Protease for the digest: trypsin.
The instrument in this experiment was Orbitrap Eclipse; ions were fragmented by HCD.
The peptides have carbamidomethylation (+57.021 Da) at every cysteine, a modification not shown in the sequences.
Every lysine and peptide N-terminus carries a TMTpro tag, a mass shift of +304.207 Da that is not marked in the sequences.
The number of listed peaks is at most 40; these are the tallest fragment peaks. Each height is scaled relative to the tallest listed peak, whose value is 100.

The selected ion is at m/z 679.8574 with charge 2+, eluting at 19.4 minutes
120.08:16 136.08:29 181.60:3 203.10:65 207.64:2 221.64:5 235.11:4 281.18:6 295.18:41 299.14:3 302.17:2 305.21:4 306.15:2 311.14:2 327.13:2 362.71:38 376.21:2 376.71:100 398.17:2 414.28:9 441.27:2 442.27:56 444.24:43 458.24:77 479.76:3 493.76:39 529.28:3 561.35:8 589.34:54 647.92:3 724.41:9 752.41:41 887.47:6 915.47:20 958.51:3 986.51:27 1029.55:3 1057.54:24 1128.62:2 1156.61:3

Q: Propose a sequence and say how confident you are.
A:
#1 HFYYAAVPS (confidence 99%)

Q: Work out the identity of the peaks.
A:
| m/z | ion |
|---|---|
| 458.24 | b4²⁺ |
| 203.10 | y2 |
| 442.27 | b1 |
| 589.34 | b2 |
| 444.24 | y5 |
| 752.41 | b3 |
| 493.76 | b5²⁺ |
| 136.08 | imm(Y) |
| 986.51 | b5 |
| 1057.54 | b6 |
| 915.47 | b4 |
| 120.08 | imm(F) |
| 724.41 | a3 |
| 414.28 | a1 |
| 561.35 | a2 |
| 887.47 | a4 |
| 235.11 | internal YA |
| 305.21 | whole tag |
| 1029.55 | a6 |
| 529.28 | b6²⁺ |
| 299.14 | internal YY-CO |
| 958.51 | a5 |
| 1156.61 | b7 |
| 327.13 | internal YY |
| 398.17 | internal YYA |
| 306.15 | internal YAA |
| 302.17 | y3 |
| 1128.62 | a7 |
| 311.14 | internal FY |

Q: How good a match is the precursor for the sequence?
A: The theoretical value, m/z 679.8568, yields a relative error of +0.8 ppm.